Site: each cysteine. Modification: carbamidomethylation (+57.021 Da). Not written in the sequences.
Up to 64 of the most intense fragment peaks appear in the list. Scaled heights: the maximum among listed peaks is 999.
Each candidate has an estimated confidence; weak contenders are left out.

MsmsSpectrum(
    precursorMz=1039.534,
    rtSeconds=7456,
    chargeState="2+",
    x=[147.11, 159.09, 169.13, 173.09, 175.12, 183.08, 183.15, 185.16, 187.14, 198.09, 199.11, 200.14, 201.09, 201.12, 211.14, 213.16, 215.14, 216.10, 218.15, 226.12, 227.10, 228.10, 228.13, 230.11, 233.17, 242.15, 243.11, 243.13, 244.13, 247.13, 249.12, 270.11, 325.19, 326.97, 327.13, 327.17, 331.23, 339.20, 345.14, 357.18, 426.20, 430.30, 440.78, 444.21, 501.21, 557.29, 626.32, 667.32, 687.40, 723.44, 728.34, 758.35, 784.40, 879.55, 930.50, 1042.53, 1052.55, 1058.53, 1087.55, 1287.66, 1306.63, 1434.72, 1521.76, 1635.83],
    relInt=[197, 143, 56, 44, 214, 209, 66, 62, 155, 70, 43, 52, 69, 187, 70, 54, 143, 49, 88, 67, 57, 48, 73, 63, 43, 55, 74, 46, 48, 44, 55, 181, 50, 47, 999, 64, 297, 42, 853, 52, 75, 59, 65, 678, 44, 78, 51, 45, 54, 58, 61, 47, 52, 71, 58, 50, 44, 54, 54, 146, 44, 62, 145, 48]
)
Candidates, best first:
- (ac)-SASGVLSFTQQGWEQVLAK - 99%
PTMs: acetylation on the N-terminus | Formula: C93H144N24O30 | Theoretical neutral mass: 2077.0480 Da | Matched intensity: 73% | Bond coverage: 12 of 18 | From protein: Sec1 family domain-containing protein 2 (SCFD2, Q8WU76) | Measured neutral mass: 2077.053 Da
Assigned peaks:
147.11  y1
159.09  imm(W)
173.09  a2
183.08  b2-H2O
185.16  VL-CO internal
198.09  ASG-H2O internal
200.14  y2-H2O
201.09  b2
201.12  y2-NH3
213.16  VL internal
216.10  ASG internal
218.15  y2
226.12  SGV-H2O internal
228.13  QV internal
230.11  TQ internal
244.13  SGV internal
249.12  FT internal
270.11  b3-H2O
327.13  b4-H2O
331.23  y3
345.14  b4
357.18  EQV internal
426.20  b5-H2O
430.30  y4
444.21  b5
501.21  QGWE internal
557.29  b6
626.32  b7-H2O
687.40  y6
930.50  y8
1287.66  y11
1434.72  y12
1521.76  y13

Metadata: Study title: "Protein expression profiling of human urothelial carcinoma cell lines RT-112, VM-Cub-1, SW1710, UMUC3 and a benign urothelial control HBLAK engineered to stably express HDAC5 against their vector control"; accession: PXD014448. Sample: Homo sapiens. The study examines how stable lentiviral overexpression of HDAC5 changes the proteome of four urothelial carcinoma cell lines (RT112, VM-Cub-1, SW1710, UM-UC-3), each compared with its vector-only control. A benign immortalized urothelial cell line (HBLAK) with vector only was included as a non-cancerous reference. The protein sample was treated with trypsin for digestion. The spectra come from Q Exactive, and fragmentation was by HCD.